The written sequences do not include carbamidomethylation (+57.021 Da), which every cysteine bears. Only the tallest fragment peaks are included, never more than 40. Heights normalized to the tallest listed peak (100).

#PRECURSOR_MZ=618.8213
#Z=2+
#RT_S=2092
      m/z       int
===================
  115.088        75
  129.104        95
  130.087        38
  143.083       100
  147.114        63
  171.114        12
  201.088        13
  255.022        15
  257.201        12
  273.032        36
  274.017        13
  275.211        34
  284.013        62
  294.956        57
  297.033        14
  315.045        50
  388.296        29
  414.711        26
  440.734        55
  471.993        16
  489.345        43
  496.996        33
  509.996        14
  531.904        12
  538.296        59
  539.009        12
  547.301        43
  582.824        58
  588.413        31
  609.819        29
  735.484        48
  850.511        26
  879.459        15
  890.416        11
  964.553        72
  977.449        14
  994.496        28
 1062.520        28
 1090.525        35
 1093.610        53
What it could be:
1. AAENDFVTLKK selected as M+1 [90%]
Mods: none; Elemental formula: C55H90N14O18; Intensity explained: 60%; Cleavages seen: 10 of 10; Source protein: Keratin, type II cytoskeletal 2 epidermal (KRT2, P35908); Location: 277-287; Order not shown by the fragments: none
Ions assigned: 115.088 a2, 129.104 y1-18, 130.087 y1-17, 143.083 b2, 147.114 y1, 201.088 AE internal, 257.201 y2-18, 275.211 y2, 388.296 y3, 489.345 y4, 538.296 y9-18^2+, 547.301 y9^2+, 582.824 y10^2+, 588.413 y5, 735.484 y6, 850.511 y7, 964.553 y8, 1093.610 y9

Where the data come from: The specimen is from Homo sapiens. Fragmentation used: HCD.